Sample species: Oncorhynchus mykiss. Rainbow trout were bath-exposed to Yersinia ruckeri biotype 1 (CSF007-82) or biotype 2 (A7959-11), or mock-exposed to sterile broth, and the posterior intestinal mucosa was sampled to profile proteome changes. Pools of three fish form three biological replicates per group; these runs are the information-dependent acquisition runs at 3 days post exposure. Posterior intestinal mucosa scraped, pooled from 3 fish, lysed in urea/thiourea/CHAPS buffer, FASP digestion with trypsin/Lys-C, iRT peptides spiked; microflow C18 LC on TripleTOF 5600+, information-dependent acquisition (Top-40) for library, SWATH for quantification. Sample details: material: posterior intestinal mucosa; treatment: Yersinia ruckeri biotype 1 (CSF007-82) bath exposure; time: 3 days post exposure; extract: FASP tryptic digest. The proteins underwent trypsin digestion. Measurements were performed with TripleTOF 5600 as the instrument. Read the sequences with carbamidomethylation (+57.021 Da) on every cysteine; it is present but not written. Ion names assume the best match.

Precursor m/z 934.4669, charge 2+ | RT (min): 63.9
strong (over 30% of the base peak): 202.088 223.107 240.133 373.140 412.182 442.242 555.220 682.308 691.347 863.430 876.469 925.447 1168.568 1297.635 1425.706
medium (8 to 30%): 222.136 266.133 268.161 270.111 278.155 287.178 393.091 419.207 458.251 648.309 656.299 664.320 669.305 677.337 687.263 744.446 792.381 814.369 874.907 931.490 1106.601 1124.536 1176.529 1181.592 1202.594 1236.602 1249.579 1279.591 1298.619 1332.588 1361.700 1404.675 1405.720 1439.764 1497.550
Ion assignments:
278.155: y_2 +MK
876.469: y_7
1168.568: y_9 +YE
1297.635: y_10 +E
1425.706: y_11 +K
863.430: b_7
1202.594: b_10 +EPL
1404.675: b_12 +TT
648.309: y_5-H2O
1279.591: y_10-H2O
925.447: p-H2O++
Shortlist:
1. EALEKEYEPLTTWMK	0.99
Calculated mass: 1866.9074 Da | Precursor mass error: +6.4 ppm | Intensity explained: 31% | Bond coverage: 8 of 14 | Stretches of unproven order: E1-E4, P9-L10, M14-K15